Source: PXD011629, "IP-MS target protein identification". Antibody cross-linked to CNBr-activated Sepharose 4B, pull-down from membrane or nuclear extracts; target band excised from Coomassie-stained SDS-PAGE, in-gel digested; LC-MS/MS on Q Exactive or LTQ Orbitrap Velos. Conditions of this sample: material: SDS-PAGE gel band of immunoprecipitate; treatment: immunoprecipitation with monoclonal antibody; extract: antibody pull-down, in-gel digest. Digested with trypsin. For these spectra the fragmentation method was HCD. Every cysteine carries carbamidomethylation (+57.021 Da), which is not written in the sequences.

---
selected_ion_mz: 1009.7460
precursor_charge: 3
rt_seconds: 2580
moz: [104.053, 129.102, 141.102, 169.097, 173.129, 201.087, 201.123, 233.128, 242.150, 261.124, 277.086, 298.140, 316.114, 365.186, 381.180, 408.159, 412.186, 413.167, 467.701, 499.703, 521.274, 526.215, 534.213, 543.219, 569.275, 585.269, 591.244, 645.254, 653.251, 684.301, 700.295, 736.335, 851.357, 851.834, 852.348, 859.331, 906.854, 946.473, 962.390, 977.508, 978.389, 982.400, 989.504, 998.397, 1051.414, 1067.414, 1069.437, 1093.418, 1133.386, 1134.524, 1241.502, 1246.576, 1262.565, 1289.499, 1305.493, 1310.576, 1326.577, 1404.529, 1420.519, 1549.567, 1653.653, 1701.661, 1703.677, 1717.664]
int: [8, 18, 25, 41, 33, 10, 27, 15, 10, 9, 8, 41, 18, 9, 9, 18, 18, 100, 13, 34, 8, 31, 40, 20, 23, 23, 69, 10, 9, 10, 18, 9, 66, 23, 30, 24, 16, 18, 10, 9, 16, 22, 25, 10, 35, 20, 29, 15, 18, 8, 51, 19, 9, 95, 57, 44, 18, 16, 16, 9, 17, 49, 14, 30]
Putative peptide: M(ox)EKGEPYMSIQPAEDPDDYDDGFSM(ox)K [0.99]
Error: +0.6 ppm
Share of listed intensity explained: 52%
From protein: SWI/SNF-related matrix-associated actin-dependent regulator of chromatin subfamily E member 1 (SMARCE1, Q969G3)
Protein positions: 164-189
Organism: Homo sapiens
Stretches of unproven order: M1-E2, K3-E5, P6-Y7, I10-Q11, P12-A13, P16-D17, Y19-D20, G22-F23, S24-K26
Peak annotations:
  104.053 imm(M)
  129.102 y1-H2O
  277.086 b2
  298.140 internal PAE
  316.114 internal AED
  381.180 y3
  413.167 internal PAED
  521.274 y5-CH4SO
  526.215 b9-H2O^2
  585.269 y5
  591.244 b5
  653.251 y11^2
  700.295 y6
  851.357 b7
  859.331 y15^2
  978.389 y8
  982.400 b8
  1051.414 b9-H2O
  1069.437 b9
  1093.418 y9
  1241.502 y11-CH4SO
  1246.576 b11-CH4SO
  1305.493 y11
  1310.576 b11
  1420.519 y12
  1549.567 y13
  1653.653 y15-CH4SO
  1717.664 y15